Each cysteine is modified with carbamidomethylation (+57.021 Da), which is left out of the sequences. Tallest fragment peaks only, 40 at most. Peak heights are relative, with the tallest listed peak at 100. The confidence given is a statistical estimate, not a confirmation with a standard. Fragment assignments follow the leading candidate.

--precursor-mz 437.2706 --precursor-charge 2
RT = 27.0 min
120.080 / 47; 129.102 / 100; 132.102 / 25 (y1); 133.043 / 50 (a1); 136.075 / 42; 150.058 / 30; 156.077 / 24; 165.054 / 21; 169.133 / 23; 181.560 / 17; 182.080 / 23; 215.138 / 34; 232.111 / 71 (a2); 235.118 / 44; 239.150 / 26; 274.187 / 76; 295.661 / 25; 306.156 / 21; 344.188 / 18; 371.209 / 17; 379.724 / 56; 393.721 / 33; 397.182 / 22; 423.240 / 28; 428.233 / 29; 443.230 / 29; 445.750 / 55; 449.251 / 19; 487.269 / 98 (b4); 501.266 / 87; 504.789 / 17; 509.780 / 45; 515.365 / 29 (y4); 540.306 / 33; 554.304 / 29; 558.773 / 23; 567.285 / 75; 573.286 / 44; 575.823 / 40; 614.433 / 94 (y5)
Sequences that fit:
1) CVVKRVL, 0.75
2) GAMVRKVL, 0.20

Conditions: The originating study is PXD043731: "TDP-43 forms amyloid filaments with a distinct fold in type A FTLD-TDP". The sample derives from Homo sapiens. The study determines cryo-EM structures of assembled TDP-43 filaments from prefrontal cortex of individuals with type A FTLD-TDP. Mass spectrometry of the sarkosyl-insoluble, pronase-treated filament fraction was used to identify post-translational modifications of assembled TDP-43. The two runs are STAGE-tip fractions of chymotryptic digests; there is no control group. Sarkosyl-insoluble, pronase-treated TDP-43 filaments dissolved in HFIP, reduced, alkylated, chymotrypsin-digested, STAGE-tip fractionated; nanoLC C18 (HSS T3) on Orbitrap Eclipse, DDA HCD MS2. Proteins were digested with chymotrypsin. MS2 spectra: HCD, acquired on Orbitrap Eclipse.